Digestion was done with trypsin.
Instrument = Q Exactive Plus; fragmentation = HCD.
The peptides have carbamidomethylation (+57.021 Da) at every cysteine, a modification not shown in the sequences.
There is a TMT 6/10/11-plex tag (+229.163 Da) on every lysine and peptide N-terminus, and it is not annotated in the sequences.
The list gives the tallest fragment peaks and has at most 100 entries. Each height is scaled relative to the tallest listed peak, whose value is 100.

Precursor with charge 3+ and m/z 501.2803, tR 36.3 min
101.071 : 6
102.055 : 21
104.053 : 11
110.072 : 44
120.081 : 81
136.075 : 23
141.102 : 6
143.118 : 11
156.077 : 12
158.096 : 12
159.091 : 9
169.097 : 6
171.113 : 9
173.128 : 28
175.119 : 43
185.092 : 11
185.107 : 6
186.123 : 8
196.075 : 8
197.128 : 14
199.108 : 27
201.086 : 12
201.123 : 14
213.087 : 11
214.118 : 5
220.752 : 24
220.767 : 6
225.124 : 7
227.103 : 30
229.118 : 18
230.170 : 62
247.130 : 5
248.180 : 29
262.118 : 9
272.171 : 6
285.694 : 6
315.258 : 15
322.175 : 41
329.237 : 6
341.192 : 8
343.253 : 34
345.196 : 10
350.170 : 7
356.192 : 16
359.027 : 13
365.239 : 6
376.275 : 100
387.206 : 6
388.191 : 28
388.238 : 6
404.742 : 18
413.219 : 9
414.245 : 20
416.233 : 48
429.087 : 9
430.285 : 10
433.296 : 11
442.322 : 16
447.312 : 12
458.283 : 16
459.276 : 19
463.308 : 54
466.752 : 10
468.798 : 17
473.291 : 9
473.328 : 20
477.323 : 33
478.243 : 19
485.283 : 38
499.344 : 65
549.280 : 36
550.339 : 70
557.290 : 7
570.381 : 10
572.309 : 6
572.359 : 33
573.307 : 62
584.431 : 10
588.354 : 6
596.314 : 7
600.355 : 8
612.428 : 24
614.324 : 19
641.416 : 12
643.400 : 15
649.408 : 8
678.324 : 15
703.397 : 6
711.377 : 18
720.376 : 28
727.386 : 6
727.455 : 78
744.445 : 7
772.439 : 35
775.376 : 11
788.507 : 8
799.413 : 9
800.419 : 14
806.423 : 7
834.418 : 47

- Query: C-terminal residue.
  R (arginine).

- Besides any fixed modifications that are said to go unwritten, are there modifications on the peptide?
  Modified: yes (oxidation on M11).

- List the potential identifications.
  {"IVGIDPEAGVM[Oxidation]R": "99%"}

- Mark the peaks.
  727.46 → b5
499.34 → b3
230.17 → tag ion
175.12 → y1
485.28 → y5-64
549.28 → y5
343.25 → b1
388.19 → y7(2+)
612.43 → b4
102.06 → immonium E
414.25 → y4-64
478.24 → y4
614.32 → y6-64
711.38 → y7-64
356.19 → y7-64(2+)
442.32 → b2
315.26 → a1
678.32 → y6
104.05 → immonium M
775.38 → y7
584.43 → a4